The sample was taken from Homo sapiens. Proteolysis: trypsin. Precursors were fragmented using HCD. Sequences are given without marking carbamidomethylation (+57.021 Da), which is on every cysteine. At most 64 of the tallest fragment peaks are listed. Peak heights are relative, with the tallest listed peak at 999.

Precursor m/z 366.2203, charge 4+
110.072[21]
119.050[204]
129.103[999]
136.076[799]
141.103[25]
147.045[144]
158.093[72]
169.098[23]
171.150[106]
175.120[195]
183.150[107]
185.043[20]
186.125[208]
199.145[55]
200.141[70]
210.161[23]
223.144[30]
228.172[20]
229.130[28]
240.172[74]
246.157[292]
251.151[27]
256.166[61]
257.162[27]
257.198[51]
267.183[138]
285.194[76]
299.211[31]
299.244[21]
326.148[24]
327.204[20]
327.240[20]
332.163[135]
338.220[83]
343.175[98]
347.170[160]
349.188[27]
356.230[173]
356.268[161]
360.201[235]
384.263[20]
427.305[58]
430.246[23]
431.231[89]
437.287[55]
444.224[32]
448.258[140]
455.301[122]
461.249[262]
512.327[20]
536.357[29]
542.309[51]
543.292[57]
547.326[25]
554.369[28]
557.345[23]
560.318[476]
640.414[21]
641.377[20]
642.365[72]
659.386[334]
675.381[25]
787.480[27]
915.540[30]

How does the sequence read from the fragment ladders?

The neutral mass is 1460.852 Da for the 4+ precursor at m/z 366.2203.

y fragments, read from the C-terminus, starting with one water and one proton (19.018):
y1 175.120: +156.102 = R
y2 246.157: +71.037 = A
y3 360.201: +114.044 = N
y4 461.249: +101.048 = T
y5 560.318: +99.069 = V
y6 659.386: +99.068 = V
y7 787.480: +128.094 = K
y ion 915.540: +128.060 = a gap that fits Q, or A + G (order open)
Going from the last y ion to the whole peptide (MH+): 546.32 = a gap, left open

Reading the b ions from the N-terminus, with a proton (1.007) as the start:
b ion 349.188: +348.181 = a gap, left open
b ion 448.258: +99.070 = V
b ion 547.326: +99.068 = V
b ion 675.381: +128.055 = a gap that fits Q, or A + G (order open)

That gives [348.181 Da]VV[128.055 Da]KVVTNAR; these steps do not settle the rest.

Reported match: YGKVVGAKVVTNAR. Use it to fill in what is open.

348.181: YGK, 348.180 by calculation
128.055: GA, 128.059 by calculation
The peptide's calculated mass is 1460.846 Da.

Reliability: high, 99%
Fragment annotation: [(175.120, "y1"), (246.157, "y2"), (360.201, "y3"), (461.249, "y4"), (560.318, "y5"), (659.386, "y6"), (787.480, "y7"), (915.540, "y9"), (557.345, "y11 2+"), (349.188, "b3"), (448.258, "b4"), (547.326, "b5"), (675.381, "b7"), (158.093, "y1-NH3"), (229.130, "y2-NH3"), (343.175, "y3-NH3"), (444.224, "y4-NH3"), (542.309, "y5-H2O"), (543.292, "y5-NH3"), (641.377, "y6-H2O"), (642.365, "y6-NH3"), (332.163, "b3-NH3"), (430.246, "b4-H2O"), (431.231, "b4-NH3"), (171.150, "internal VV-CO"), (186.125, "internal GK"), (199.145, "internal VV"), (200.141, "internal AK"), (228.172, "internal KV"), (256.166, "internal VVG"), (257.162, "internal GAK"), (285.194, "internal GKV"), (299.211, "internal AKV"), (327.204, "internal VVGA"), (327.240, "internal KVV"), (356.230, "internal VGAK"), (384.263, "internal GKVV"), (136.076, "imm Y")]